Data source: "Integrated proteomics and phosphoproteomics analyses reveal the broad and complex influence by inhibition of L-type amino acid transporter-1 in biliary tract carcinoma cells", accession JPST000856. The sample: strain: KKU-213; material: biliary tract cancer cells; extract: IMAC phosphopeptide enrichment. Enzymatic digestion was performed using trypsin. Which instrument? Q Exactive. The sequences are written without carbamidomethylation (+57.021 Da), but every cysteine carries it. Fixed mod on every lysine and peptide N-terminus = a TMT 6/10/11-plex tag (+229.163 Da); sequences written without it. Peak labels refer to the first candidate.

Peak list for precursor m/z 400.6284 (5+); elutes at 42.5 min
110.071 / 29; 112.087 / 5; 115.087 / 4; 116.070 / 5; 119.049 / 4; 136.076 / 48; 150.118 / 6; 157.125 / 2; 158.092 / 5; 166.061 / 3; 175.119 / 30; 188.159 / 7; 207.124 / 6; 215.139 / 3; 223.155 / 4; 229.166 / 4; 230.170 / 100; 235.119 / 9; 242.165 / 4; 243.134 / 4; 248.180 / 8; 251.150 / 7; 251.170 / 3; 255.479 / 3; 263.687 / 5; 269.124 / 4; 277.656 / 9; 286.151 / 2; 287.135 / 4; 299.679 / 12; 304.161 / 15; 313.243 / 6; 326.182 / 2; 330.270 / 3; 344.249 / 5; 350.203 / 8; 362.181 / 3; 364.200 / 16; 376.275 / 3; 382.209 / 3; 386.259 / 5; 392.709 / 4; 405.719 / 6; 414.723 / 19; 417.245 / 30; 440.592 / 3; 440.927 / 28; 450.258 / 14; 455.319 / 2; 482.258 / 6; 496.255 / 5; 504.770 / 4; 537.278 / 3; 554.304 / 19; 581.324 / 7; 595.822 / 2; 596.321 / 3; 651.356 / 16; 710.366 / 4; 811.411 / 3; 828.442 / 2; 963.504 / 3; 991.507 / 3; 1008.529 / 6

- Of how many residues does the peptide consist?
  Number of residues: 12.

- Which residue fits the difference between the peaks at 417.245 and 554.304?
  The separation is 137.059, consistent with histidine (H) at residue mass 137.059.

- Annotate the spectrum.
  y1+	175.119
y2+	304.161
y3+	417.245
y4+	554.304
y4++	277.656
y5+	651.356
y5++	326.182
b2++	242.165
b3++	299.679
b4++	364.200
b5+	828.442
b5++	414.723
b6+	991.507
b6++	496.255
b7+++	450.258
y1-NH3+	158.092
y2-H2O+	286.151
y2-NH3+	287.135
y4-NH3+	537.278
b3-NH3+	581.324
b4-NH3+	710.366
b5-NH3+	811.411
b5-H2O++	405.719
a6+	963.504
int(PH-CO)	207.124
int(LE-CO)	215.139
int(HL-CO)	223.155
int(PH)	235.119
int(LE)	243.134
int(HL)	251.150
int(KP)	455.319
imm H	110.071
imm R-NH3	112.087
imm Y	136.076
cleaved tag	230.170

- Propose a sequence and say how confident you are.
  PRDETYKPHLER [secure, 99%]

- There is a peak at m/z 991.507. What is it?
  You are looking at b6+ at m/z 991.507, which corresponds to the first 6 residues (PRDETY), charge 1+.

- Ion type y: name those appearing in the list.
  y1, y2, y3, y4 and y5.